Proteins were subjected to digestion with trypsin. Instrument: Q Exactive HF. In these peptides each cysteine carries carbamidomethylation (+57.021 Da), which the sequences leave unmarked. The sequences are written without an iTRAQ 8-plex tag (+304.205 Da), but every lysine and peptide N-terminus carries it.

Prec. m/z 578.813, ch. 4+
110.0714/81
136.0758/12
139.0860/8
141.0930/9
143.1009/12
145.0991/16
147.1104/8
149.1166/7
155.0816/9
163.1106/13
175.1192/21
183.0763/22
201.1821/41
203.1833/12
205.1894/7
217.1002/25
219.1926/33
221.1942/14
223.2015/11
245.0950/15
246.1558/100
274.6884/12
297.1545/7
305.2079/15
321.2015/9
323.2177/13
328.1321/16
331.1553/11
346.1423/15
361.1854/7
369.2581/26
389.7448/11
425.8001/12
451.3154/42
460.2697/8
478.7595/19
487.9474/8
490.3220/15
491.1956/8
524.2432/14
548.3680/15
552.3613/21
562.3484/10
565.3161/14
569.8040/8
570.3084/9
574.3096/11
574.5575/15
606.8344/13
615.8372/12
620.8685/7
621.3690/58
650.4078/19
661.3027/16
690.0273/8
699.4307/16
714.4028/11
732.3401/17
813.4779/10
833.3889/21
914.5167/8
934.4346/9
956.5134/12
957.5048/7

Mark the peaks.
  175.12 y(1)+ +R
  246.16 y(2)+ +A
  361.19 y(3)+ +D
  524.24 y(4)+ +Y
  661.30 y(5)+ +H
  331.16 y(5)++
  732.34 y(6)+ +A
  833.39 y(7)+ +T
  934.43 y(8)+ +T
  369.26 b(1)++ +K
  425.80 b(2)++ +I
  490.32 b(3)++ +E
  621.37 b(5)++ +FD
  460.27 b(6)+++ +H
  574.31 p-H2O++++
  574.56 p-NH3++++
  110.07 imm. H
  136.08 imm. Y

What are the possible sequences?
KIEFDHTTAHYDAR (prob. 99%)

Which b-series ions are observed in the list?
b1, b2, b3, b5 and b6.